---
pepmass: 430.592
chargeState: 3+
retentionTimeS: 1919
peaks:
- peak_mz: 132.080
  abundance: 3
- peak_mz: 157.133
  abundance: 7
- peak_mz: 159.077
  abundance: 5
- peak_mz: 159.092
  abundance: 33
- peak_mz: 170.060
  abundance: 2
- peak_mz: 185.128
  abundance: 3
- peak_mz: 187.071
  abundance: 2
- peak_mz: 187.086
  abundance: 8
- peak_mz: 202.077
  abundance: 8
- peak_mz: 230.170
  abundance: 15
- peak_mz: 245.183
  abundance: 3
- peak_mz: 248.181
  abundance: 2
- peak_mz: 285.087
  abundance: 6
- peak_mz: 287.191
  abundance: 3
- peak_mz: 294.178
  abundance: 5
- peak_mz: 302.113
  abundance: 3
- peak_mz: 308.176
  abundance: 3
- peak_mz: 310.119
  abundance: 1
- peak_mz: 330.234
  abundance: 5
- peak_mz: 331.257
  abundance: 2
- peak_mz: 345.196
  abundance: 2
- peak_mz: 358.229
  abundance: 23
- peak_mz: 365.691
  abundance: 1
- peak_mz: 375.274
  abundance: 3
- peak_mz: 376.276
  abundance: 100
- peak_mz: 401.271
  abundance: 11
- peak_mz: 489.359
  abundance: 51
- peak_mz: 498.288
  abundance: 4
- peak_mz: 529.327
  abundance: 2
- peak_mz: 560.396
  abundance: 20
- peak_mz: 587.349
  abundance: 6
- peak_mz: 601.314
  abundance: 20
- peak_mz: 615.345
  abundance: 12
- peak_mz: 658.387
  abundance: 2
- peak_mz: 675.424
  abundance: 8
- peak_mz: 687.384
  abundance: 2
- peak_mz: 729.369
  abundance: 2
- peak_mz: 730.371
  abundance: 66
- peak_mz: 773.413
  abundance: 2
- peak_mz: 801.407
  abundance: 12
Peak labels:
- y1 +K(tmt), 376.276
- y2 +L, 489.359
- y2++, 245.183
- y3 +A, 560.396
- y4 +D, 675.424
- b1 +(tmt)-G, 287.191
- b2 +A, 358.229
- b4 +AW, 615.345
- b5 +D, 730.371
- b6 +A, 801.407
- a2, 330.234
- a3, 401.271
- a4, 587.349
- a6, 773.413
- internal-AL-CO, 157.133
- internal-DA-CO, 159.077
- internal-AL, 185.128
- internal-DA, 187.071
- internal-WD, 302.113
- Imm-W, 159.092
- intact tag, 230.170
Candidate: (tmt)-GAAWDALK(tmt)
How sure: 99%
Chemical formula: C54[13C]8H98N12[15N]2O15; Monoisotopic mass: 1288.7545 Da; Explained intensity: 83%; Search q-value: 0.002; Order not shown by the fragments: A3-W4

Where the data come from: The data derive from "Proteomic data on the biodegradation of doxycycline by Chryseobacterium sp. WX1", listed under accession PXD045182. The sample was sourced from Chryseobacterium sp. P567. Recorded for this sample: strain: WX1; material: cells; time: 24 h; medium: doxycycline degradation medium. Protein cleavage by trypsin. Fragmentation was carried out by HCD, with Orbitrap Exploris 480 as the instrument.